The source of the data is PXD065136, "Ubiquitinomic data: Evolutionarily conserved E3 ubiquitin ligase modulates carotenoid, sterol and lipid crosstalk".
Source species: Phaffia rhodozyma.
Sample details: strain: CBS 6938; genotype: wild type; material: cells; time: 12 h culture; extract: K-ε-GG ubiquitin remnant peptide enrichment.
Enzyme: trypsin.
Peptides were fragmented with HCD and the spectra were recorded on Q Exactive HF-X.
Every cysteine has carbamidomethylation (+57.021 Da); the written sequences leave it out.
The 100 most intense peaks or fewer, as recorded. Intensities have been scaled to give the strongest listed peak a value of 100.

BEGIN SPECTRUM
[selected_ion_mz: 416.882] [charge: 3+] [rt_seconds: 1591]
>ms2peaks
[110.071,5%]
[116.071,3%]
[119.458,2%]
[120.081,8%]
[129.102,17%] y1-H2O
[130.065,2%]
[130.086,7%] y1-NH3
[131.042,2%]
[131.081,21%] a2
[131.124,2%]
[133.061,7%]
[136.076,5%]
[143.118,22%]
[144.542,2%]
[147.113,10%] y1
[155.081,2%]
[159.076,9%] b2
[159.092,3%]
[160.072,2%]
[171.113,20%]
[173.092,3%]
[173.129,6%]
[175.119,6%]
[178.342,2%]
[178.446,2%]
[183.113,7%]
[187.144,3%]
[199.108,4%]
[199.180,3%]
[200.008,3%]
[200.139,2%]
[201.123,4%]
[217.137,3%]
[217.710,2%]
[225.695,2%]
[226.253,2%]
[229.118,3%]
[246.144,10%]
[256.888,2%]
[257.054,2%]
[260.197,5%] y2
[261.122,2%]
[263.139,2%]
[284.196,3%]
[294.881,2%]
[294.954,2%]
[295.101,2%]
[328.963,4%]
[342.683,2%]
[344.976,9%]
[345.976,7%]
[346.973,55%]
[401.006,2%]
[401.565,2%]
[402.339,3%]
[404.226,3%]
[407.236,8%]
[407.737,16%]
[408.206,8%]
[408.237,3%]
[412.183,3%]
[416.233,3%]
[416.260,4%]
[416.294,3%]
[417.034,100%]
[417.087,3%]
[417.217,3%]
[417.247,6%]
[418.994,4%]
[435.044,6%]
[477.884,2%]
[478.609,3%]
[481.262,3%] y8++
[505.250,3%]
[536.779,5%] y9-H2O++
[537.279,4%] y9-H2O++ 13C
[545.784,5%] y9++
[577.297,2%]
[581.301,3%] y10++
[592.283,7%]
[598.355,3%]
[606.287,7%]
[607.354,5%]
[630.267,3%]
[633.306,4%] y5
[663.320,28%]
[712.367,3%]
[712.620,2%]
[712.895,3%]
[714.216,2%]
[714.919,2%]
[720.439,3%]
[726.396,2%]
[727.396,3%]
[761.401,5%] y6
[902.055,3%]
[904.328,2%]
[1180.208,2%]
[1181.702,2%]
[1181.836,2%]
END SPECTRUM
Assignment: SAESIKDEELK
Reliability: confident
Also possible: none close
Calculated mass: 1247.6245 Da
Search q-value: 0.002
Neutral mass: 1247.624 Da